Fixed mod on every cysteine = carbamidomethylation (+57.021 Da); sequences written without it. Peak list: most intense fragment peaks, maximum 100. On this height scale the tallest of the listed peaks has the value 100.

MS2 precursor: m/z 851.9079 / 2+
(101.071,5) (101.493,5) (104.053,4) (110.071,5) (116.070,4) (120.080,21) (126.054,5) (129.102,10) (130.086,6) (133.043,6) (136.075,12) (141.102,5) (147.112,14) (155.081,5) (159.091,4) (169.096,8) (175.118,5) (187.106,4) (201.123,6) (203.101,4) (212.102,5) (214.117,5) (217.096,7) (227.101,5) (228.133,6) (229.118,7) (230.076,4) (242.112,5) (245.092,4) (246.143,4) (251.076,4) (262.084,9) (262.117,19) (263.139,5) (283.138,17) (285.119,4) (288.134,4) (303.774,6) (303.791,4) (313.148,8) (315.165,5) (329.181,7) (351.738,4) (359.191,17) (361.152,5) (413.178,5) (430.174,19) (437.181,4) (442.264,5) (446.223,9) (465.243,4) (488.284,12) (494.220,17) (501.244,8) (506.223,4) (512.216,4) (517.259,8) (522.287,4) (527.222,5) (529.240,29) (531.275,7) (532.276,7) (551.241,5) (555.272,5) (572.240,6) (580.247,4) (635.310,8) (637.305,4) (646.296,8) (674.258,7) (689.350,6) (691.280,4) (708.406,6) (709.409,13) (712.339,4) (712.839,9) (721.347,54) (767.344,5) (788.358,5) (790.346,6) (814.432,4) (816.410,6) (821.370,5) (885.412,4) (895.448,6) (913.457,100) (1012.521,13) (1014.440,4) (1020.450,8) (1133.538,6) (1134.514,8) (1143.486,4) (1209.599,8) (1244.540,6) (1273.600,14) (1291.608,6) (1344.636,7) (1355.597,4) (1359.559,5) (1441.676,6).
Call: FNPANM(+15.99)VPGIEASPDK
Probability correct: 99%
PTMs: oxidation on M6
Calculated mass: 1701.8032 Da
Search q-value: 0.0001
Precursor neutral mass: 1701.801 Da
Termini: one end was not made by the enzyme
Order taken from the database: F1-N2, P3-A4, N5-M6, G9-I10
Matched peaks:
147.112	y1
359.191	y3
446.223	y4
517.259	y5
646.296	y6
816.410	y8
913.457	y9
1012.521	y10
1273.600	y12
637.305	y12^2+
721.347	y14^2+
262.117	b2
691.280	b6
790.346	b7
1344.636	b13
1441.676	b14
129.102	y1-H2O
130.086	y1-NH3
895.448	y9-H2O
1209.599	y12-CH4SO
689.350	y14-CH4SO^2+
712.339	y14-H2O^2+
712.839	y14-NH3^2+
245.092	b2-NH3
413.178	b4-NH3
527.222	b5-NH3
674.258	b6-NH3
141.102	internal-PA-CO
155.081	internal-PG
169.096	internal-PA
212.102	internal-NP
262.084	internal-NM(+15.99)
283.138	internal-NPA
361.152	internal-NM(+15.99)V
430.174	internal-PANM(+15.99)
529.240	internal-PANM(+15.99)V
555.272	internal-PGIEAS
104.053	imm(M)
120.080	imm(F)

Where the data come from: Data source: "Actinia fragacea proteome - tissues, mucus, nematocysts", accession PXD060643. The sample analysed here came from Actinia fragacea. Recorded for this sample: extract: SDT buffer protein extract, trypsin digest. The protease here was trypsin. Instrument used: Q Exactive HF. Fragmentation used: HCD.